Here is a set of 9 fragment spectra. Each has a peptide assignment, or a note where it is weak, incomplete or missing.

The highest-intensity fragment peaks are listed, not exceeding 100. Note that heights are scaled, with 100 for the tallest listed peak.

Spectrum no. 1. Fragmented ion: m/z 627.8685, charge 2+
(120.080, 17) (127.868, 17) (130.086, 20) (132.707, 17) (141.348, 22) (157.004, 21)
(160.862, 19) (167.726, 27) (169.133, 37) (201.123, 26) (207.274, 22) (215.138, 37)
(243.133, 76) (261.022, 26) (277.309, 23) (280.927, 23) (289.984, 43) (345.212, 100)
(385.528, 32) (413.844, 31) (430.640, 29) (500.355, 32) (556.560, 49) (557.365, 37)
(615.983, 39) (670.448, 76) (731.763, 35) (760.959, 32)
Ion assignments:
  345.212 y3 +PTK
  557.365 y5 +IV
  670.448 y6 +I
  243.133 b2 +LE
  130.086 y1-NH3
  215.138 a2
Peptide candidates:
* LENEVIIVPTK | highly likely
Elemental formula: C57H99N13O18
Theoretical neutral mass: 1253.7231 Da
Explained intensity: 36%
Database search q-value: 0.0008
Neutral mass: 1253.722 Da

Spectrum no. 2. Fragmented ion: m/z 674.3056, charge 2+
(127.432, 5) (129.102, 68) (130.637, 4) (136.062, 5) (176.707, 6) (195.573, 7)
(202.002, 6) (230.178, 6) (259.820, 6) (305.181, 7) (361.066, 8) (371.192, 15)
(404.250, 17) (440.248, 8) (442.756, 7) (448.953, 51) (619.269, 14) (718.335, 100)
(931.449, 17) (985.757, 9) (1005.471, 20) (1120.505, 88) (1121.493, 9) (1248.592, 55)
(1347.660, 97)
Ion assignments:
  619.269 y6
  718.335 y7 +V
  931.449 y9 +NV
  129.102 y1-H2O
Peptide candidates:
* ASEENVVNGDGEK | highly likely
Elemental formula: C53H86N16O25
Theoretical neutral mass: 1346.5950 Da
Explained intensity: 31%
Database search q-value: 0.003
Neutral mass: 1346.597 Da

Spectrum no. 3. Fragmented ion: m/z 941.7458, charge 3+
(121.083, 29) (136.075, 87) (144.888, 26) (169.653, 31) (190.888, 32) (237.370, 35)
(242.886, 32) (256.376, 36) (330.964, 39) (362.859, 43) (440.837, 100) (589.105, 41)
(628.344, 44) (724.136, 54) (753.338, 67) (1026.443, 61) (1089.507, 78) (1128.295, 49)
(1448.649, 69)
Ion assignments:
  1089.507 y9
  1448.649 y12 +PDF
  753.338 y13++ +G
  1026.443 b10
  136.075 imm(Y)
Peptide candidates:
* QPQGSDNDLAYEGPDFDDLDENLQK | about even
Neutral mass: 2822.216 Da

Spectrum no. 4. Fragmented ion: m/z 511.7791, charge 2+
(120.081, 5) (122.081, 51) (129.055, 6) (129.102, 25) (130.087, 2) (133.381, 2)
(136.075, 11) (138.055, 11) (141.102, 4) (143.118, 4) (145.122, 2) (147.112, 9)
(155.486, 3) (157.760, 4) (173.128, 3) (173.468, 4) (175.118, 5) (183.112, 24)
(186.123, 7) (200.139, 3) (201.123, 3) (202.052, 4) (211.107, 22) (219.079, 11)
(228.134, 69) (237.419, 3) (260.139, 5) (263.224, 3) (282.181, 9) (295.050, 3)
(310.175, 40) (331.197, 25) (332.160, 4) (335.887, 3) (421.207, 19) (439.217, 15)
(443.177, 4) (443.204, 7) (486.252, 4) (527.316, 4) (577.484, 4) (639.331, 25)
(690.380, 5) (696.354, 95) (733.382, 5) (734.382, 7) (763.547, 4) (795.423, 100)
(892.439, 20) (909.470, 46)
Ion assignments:
  147.112 y1 +K
  310.175 y2 +Y
  439.217 y3 +E
  639.331 y5 +SI
  696.354 y6 +G
  795.423 y7 +V
  909.470 y8 +N
  228.134 b2 +IN
  129.102 y1-H2O
  130.087 y1-NH3
  421.207 y3-H2O
  892.439 y8-NH3
  211.107 b2-NH3
  200.139 a2
  173.128 internal SI-CO
  183.112 internal SI-H2O
  201.123 internal SI
  136.075 imm(Y)
Peptide candidates:
* INVGSIEYK | almost certain
Elemental formula: C46H75N11O15
Theoretical neutral mass: 1021.5444 Da
Explained intensity: 71%
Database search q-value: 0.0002
Neutral mass: 1021.544 Da

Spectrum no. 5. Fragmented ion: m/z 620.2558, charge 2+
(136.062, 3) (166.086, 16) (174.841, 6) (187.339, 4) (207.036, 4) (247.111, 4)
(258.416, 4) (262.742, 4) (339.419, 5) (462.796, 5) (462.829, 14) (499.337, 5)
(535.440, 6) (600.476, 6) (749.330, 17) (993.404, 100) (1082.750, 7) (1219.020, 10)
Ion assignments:
  749.330 y7
  993.404 y9 +DE
  247.111 b2 +VM[+15.9949]
Peptide candidates:
* VM[+15.9949]DEGEEGTEK | about even
Neutral mass: 1238.497 Da

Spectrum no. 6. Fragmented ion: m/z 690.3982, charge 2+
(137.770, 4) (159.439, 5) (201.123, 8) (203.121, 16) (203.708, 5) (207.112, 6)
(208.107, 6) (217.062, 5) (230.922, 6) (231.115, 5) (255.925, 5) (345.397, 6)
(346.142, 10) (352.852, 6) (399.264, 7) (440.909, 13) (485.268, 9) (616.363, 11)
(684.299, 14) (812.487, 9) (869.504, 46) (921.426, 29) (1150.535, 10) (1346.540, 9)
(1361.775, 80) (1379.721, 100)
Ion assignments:
  616.363 y6
  812.487 y8 +PV
  869.504 y9 +G
  208.107 b2-H2O
Peptide candidates:
* QPVSVGPVPTATVK | about even
Neutral mass: 1378.782 Da

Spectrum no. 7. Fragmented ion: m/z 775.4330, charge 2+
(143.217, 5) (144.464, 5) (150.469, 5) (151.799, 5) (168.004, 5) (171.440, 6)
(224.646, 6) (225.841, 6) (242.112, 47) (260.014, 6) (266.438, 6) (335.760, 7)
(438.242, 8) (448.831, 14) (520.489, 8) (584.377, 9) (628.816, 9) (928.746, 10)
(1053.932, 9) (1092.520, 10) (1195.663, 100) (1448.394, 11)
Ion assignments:
  584.377 y5
  1195.663 y11
  242.112 b2 +[+42.0106]-AQ
Peptide candidates:
* [+42.0106]-AQIPSLENAPLNLK | about even
Neutral mass: 1548.851 Da

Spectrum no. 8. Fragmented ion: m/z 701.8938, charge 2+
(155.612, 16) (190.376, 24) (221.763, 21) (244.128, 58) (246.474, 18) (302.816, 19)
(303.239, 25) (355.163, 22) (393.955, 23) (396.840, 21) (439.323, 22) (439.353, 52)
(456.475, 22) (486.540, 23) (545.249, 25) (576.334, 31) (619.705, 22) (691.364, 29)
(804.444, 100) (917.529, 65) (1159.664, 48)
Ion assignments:
  576.334 y6
  691.364 y7 +D
  804.444 y8 +I
  917.529 y9 +I
  1159.664 y11 +LE
  244.128 b3 +SGV
Peptide candidates:
* SGVLEIIDIGSATK | highly likely
Elemental formula: C61H107N15O22
Theoretical neutral mass: 1401.7715 Da
Explained intensity: 48%
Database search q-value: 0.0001
Neutral mass: 1401.773 Da

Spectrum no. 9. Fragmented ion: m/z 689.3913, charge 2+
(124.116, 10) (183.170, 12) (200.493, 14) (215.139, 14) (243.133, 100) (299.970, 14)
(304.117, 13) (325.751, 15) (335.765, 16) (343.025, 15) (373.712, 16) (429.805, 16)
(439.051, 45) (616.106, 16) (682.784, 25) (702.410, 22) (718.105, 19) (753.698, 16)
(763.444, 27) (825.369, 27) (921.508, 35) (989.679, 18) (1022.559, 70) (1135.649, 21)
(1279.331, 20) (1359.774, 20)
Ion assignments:
  763.444 y6
  921.508 y8 +AS
  1022.559 y9 +T
  1135.649 y10 +L
  243.133 b2 +LE
  373.712 y6-NH3++
  215.139 a2
Peptide candidates:
* LELTASNVVYLR | highly likely
Elemental formula: C62H104N16O19
Theoretical neutral mass: 1376.7664 Da
Explained intensity: 45%
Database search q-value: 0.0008
Neutral mass: 1376.768 Da

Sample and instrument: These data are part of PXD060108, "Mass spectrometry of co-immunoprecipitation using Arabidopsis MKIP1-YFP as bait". The biological material was derived from Arabidopsis thaliana. Proteins were proteolysed with trypsin. Note that the instrument was Q Exactive. Charge deconvolution was applied to those fragments whose charge was readable.